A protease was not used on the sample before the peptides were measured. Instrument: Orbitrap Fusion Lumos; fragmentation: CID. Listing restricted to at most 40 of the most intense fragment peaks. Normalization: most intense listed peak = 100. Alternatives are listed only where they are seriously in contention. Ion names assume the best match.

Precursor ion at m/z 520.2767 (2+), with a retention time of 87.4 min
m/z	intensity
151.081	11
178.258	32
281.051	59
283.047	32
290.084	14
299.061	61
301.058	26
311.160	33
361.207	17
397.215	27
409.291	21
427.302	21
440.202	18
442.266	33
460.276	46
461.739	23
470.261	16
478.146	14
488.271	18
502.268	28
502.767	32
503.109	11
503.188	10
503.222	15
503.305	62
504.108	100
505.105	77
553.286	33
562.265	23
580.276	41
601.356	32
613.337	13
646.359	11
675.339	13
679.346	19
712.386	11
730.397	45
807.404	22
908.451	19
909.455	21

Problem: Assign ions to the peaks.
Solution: y(3) +QTL 361.21; y(4) +V 460.28; b(5) 580.28; b(6) +V 679.35; b(7) +Q 807.40; b(8) +T 908.45; y(4)-H2O 442.27; y(6)-H2O 646.36; b(5)-H2O 562.27; b(8) 13C 909.46

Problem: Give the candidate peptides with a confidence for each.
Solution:
1. EVFGFVQTL	99%

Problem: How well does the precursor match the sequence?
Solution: The theoretical value, m/z 520.2766, yields a relative error of +0.2 ppm.

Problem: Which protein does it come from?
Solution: Lethal(3)malignant brain tumor-like protein 1 (L3MBTL1, Q9Y468), residues 755 to 763.